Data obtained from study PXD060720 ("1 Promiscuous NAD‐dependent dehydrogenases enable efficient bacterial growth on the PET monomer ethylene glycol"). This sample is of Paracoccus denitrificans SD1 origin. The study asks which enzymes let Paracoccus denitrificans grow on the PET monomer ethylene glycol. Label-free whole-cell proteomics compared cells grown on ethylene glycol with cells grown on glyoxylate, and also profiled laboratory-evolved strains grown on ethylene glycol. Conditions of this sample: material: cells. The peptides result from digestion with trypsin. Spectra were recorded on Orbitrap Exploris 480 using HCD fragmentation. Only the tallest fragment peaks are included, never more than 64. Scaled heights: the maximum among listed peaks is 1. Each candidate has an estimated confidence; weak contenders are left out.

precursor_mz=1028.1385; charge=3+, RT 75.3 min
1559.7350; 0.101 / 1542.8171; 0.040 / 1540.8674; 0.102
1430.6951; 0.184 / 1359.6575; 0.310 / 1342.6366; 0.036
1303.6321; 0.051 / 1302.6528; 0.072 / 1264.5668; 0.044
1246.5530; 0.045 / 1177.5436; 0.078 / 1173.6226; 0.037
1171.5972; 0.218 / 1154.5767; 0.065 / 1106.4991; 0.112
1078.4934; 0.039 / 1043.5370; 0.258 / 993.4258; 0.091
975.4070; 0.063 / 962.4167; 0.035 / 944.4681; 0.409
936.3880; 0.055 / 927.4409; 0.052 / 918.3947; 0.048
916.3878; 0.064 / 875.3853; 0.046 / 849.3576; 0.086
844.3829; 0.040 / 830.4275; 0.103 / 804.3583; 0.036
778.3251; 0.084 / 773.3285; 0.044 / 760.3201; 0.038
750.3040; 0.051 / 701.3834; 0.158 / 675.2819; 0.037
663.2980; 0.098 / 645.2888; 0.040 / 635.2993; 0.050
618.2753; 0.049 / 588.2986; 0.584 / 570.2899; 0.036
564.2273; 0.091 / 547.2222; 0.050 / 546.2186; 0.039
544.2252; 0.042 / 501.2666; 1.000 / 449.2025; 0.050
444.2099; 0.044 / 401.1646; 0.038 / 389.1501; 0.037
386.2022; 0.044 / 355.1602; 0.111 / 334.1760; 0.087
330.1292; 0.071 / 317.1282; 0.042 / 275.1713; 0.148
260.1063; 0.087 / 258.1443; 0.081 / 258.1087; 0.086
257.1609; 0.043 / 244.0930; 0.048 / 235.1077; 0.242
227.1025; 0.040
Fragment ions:
227.1025	PE internal
235.1077	b(2)
244.0930	NE internal
257.1609	y(2)-H2O
258.1087	QE internal
258.1443	y(2)-NH3
260.1063	MQ internal
275.1713	y(2)
317.1282	GMQ internal
330.1292	VDD internal
334.1760	b(3)
355.1602	PEQ internal
386.2022	y(3)-H2O
389.1501	MQE internal
401.1646	DVDA internal
444.2099	NELS internal
449.2025	b(4)
501.2666	y(4)
546.2186	b(5)-H2O
564.2273	b(5)
570.2899	y(5)-H2O
588.2986	y(5)
635.2993	a(6)
645.2888	b(6)-H2O
663.2980	b(6)
701.3834	y(6)
760.3201	b(7)-H2O
778.3251	b(7)
830.4275	y(7)
849.3576	b(8)
927.4409	y(8)-NH3
936.3880	b(9)
944.4681	y(8)
975.4070	b(10)-H2O
1043.5370	y(9)
1106.4991	b(11)
1154.5767	y(10)-NH3
1171.5972	y(10)
1177.5436	b(12)
1246.5530	b(13)-H2O
1264.5668	b(13)
1342.6366	y(12)-NH3
1359.6575	y(12)
1430.6951	y(13)
1559.7350	y(14)
Suggested sequence: AYVDDVDASGIASMQEAGMQVNELSPEQK (prob. 99%)
Modified residues: none; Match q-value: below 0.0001; Taxon: Paracoccus denitrificans; Neutral mass: 3081.394 Da